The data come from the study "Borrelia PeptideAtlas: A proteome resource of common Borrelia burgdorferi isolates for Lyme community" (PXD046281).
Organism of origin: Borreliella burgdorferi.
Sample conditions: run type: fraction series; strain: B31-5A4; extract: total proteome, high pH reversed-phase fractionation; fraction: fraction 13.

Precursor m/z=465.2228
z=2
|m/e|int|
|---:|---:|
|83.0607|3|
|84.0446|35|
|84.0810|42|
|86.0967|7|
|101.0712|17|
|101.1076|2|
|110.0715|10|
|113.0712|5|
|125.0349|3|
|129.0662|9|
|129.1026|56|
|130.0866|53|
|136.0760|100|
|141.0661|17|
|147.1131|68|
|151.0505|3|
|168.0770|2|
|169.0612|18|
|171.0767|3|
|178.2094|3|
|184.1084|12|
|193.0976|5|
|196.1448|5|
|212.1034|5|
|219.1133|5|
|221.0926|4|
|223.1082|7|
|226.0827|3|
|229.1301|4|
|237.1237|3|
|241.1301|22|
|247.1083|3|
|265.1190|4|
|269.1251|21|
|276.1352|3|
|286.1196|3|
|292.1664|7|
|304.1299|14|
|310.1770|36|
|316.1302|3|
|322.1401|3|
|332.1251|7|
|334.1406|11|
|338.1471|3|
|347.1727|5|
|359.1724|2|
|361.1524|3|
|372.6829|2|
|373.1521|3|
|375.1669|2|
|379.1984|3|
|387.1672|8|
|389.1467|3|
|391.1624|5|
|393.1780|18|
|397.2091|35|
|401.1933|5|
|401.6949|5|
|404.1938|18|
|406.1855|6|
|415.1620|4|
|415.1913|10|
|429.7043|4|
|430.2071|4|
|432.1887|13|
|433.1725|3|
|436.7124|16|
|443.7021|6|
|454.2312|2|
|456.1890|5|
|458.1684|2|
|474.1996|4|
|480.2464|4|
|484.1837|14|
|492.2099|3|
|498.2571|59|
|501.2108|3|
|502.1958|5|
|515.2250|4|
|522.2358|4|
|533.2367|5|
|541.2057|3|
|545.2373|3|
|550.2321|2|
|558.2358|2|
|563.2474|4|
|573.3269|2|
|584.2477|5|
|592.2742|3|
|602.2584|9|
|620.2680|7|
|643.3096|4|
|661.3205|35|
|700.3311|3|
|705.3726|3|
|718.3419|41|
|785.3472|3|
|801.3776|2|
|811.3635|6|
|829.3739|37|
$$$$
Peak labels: none made
Peptide call: unassigned
Observed mass: 928.431 Da